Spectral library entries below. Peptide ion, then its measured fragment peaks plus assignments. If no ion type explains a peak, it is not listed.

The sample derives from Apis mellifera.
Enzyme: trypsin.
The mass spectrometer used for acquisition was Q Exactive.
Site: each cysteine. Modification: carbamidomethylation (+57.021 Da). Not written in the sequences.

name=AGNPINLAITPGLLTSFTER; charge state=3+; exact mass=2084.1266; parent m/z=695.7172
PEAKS
120.081 ... 27 Imm-F
155.081 ... 23 internal-PG
175.119 ... 21 y(1)
183.149 ... 12 internal-PI-CO
211.144 ... 4 internal-PI
228.134 ... 7 internal-IN
243.108 ... 4 b(3)
268.165 ... 19 internal-PGL
304.165 ... 33 y(2)
325.186 ... 13 internal-NPI
438.270 ... 5 internal-PINL
509.309 ... 8 internal-PINLA
550.258 ... 5 b(6)-NH3
552.278 ... 15 y(4)
621.301 ... 4 y(5)-H2O
639.309 ... 44 y(5)
663.343 ... 10 b(7)-NH3
680.371 ... 7 b(7)
734.382 ... 12 b(8)-NH3
740.354 ... 100 y(6)
751.409 ... 9 b(8)
835.429 ... 5 y(7)-H2O
853.438 ... 52 y(7)
864.479 ... 5 b(9)
966.518 ... 6 y(8)
1023.542 ... 33 y(9)
1102.580 ... 4 b(12)-NH3
1120.595 ... 63 y(10)
1221.634 ... 5 y(11)
END
ID confidence: firm

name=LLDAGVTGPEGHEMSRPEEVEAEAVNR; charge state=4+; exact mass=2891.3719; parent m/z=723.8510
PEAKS
110.071 ... 8 Imm-H
159.077 ... 3 internal-TG
175.118 ... 9 y(1)
187.071 ... 3 internal-DA
199.180 ... 33 a(2)
201.123 ... 10 internal-VT
227.174 ... 9 b(2)
228.134 ... 18 internal-AGV
229.117 ... 7 internal-LD
244.092 ... 20 internal-DAG
315.166 ... 10 internal-GVTG
342.200 ... 9 b(3)
343.161 ... 3 internal-DAGV
357.176 ... 4 internal-LDAG
401.166 ... 4 internal-EAEA
470.258 ... 4 b(5)
659.349 ... 3 y(6)
788.389 ... 3 y(7)
808.393 ... 3 y(22)+++
941.927 ... 5 y(16)++
970.444 ... 15 y(17)++
1026.465 ... 4 y(18)-NH3++
1162.536 ... 21 y(21)++
1242.591 ... 5 y(11)
1616.754 ... 15 y(14)
1745.800 ... 16 y(15)
2165.986 ... 49 y(19)
2222.991 ... 100 y(20)
2307.027 ... 8 y(21)-NH3
2324.032 ... 83 y(21)
END
ID confidence: firm

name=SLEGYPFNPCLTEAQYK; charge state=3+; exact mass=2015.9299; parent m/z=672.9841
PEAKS
120.081 ... 19 Imm-F
129.102 ... 34 y(1)-H2O
130.086 ... 14 y(1)-NH3
133.043 ... 7 Imm-C(cam)
136.076 ... 31 Imm-Y
147.113 ... 14 y(1)
173.128 ... 100 a(2)
201.123 ... 33 b(2)
310.176 ... 18 y(2)
359.170 ... 42 internal-PFN
371.174 ... 8 internal-PCL
420.224 ... 7 y(3)-H2O
421.206 ... 7 y(3)-NH3
509.272 ... 20 y(4)
638.310 ... 14 y(5)
722.341 ... 14 y(6)-NH3
739.359 ... 39 y(6)
852.443 ... 31 y(7)
1012.472 ... 19 y(8)
1109.526 ... 93 y(9)
END
ID confidence: firm

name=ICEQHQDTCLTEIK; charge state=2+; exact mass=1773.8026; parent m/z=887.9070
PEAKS
110.071 ... 22 Imm-H
129.102 ... 70 y(1)-H2O
130.086 ... 39 y(1)-NH3
133.043 ... 26 Imm-C(cam)
147.113 ... 100 y(1)
246.127 ... 26 a(2)
260.197 ... 82 y(2)
274.121 ... 63 b(2)
371.230 ... 25 y(3)-H2O
389.239 ... 74 y(3)
403.163 ... 26 b(3)
418.140 ... 27 internal-CEQ
490.286 ... 29 y(4)
640.283 ... 31 a(5)
668.278 ... 33 b(5)
742.351 ... 16 y(12)-H2O++
796.340 ... 42 b(6)
831.361 ... 17 y(13)++
864.450 ... 18 y(7)
911.358 ... 18 b(7)
979.465 ... 43 y(8)
994.414 ... 15 b(8)-H2O
1012.413 ... 32 b(8)
1107.528 ... 52 y(9)
1172.434 ... 20 b(9)
1244.588 ... 66 y(10)
1285.528 ... 14 b(10)
1355.614 ... 21 y(11)-NH3
1368.569 ... 46 b(11)-H2O
1386.580 ... 22 b(11)
1497.598 ... 15 b(12)-H2O
1501.675 ... 21 y(12)
1515.622 ... 43 b(12)
END
ID confidence: firm

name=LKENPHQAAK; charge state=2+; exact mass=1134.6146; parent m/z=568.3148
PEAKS
110.071 ... 3 Imm-H
129.102 ... 100 y(1)-H2O
130.086 ... 9 y(1)-NH3
147.113 ... 9 y(1)
218.150 ... 6 y(2)
235.118 ... 9 internal-PH
242.186 ... 11 b(2)
266.124 ... 3 internal-HQ
289.185 ... 7 y(3)
353.221 ... 2 b(3)-H2O
363.176 ... 7 internal-PHQ
371.228 ... 4 b(3)
399.238 ... 3 y(4)-H2O
400.222 ... 3 y(4)-NH3
408.196 ... 3 internal-HQAA
417.244 ... 9 y(4)
424.224 ... 3 b(7)++
434.216 ... 3 internal-PHQA
459.746 ... 2 b(8)++
478.207 ... 3 internal-ENPH
505.250 ... 3 internal-PHQAA
554.302 ... 15 y(5)
651.357 ... 50 y(6)
765.392 ... 9 y(7)
876.427 ... 19 y(8)-H2O
894.442 ... 51 y(8)
989.507 ... 3 b(9)
1022.537 ... 18 y(9)
END
ID confidence: firm

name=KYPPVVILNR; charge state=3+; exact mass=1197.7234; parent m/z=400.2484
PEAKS
112.087 ... 12 Imm-R-NH3
136.075 ... 21 Imm-Y
158.092 ... 15 y(1)-NH3
175.119 ... 100 y(1)
195.111 ... 6 b(3)++
272.134 ... 17 y(2)-NH3
289.163 ... 7 y(2)
292.165 ... 7 b(2)
389.213 ... 8 b(3)
402.247 ... 44 y(3)
515.327 ... 49 y(4)
585.340 ... 7 b(5)
614.396 ... 24 y(5)
END
ID confidence: firm